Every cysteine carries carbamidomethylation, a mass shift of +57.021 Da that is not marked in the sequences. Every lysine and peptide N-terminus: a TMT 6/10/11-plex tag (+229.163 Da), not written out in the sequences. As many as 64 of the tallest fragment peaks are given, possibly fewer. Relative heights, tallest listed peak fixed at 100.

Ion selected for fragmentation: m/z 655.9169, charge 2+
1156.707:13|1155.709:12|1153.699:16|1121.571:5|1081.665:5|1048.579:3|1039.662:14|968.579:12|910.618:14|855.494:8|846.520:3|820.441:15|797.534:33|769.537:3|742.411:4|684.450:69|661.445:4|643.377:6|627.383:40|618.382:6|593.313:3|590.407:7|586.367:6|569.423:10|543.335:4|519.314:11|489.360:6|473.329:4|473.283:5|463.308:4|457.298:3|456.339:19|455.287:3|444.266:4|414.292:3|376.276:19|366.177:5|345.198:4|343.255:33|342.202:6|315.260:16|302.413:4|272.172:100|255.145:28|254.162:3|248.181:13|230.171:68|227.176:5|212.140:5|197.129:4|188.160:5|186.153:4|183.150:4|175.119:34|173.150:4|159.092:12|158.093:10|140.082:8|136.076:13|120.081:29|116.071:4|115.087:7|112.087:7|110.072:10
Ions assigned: {"112.087": "immonium R-NH3", "158.093": "y1-NH3+", "175.119": "y1+", "227.176": "internal LL", "230.171": "intact tag", "254.162": "y2-H2O+", "255.145": "y2-NH3+", "272.172": "y2+", "315.260": "a1+", "342.202": "internal LLD", "343.255": "b1+", "455.287": "internal LLDL", "456.339": "b2+", "569.423": "b3+", "627.383": "y5+", "684.450": "b4+", "742.411": "y6+", "769.537": "a5+", "797.534": "b5+", "855.494": "y7+", "910.618": "b6+", "968.579": "y8+", "1039.662": "b7+"}
Ranked matches: {"LLLDLLEPR": 0.99}
Modified residues: only the fixed ones
Elemental formula: C58[13C]4H108N13[15N]O16
Calculated monoisotopic mass: 1309.8172 Da
Intensity explained: 64%
Cleavages seen: 8 of 8
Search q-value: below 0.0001
Measured neutral mass: 1309.819 Da
Order not fixed by the main ion series: none
Probable co-eluting peptide: FAAVSDVSDFLLVAQR [z=3] - y4+ 473.283, b3+ 519.314, y5+ 586.367, b4+ 618.382, b6+ 820.441, y7+ 846.520, y9+ 1048.579, b9+ 1121.571

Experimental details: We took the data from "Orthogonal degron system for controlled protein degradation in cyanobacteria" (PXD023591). The sample material stems from Synechococcus elongatus PCC 7942 = FACHB-805. Sample conditions: strain: PCC 7942; method: TMT labelling, nanoLC-MS/MS Q Exactive HF-X, HCD DDA; mixed conditions: uninduced, 2 h induced, 4 h induced degron system (3 replicates each). Enzyme used for proteolysis: trypsin.